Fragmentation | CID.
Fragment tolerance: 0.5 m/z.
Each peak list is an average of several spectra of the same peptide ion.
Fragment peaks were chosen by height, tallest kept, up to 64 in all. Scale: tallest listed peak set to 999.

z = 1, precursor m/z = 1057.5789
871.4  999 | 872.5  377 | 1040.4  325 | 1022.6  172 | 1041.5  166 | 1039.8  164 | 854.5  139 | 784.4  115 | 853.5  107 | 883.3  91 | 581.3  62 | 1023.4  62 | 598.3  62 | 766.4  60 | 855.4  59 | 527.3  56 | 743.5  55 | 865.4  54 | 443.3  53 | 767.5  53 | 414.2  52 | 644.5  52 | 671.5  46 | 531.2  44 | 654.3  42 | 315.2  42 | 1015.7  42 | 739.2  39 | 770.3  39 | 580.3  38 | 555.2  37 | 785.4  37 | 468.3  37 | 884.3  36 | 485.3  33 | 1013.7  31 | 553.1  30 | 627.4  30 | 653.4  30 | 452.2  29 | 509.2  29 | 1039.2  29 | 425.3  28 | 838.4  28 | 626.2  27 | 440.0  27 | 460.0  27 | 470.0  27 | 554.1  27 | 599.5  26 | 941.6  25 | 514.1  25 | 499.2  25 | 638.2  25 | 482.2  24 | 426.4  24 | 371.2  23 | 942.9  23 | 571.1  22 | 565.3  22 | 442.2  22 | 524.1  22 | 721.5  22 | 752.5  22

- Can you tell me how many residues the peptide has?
  Residue count: 9.

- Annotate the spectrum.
  871.4: y7, 784.4: b7, 853.5: y7-H2O, 854.5: y7-NH3, 785.4: b7 M+1, 855.4: y7-NH3 M+1, 872.5: y7 M+1

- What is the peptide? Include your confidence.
  GEQVIAWVR
Probability correct: 99%

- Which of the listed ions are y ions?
  y7.

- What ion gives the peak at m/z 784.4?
  m/z 784.4 is b7: the first 7 residues (GEQVIAW), charge 1+.

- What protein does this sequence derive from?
  Malate synthase G (glcB, P37330), residues 163 to 171.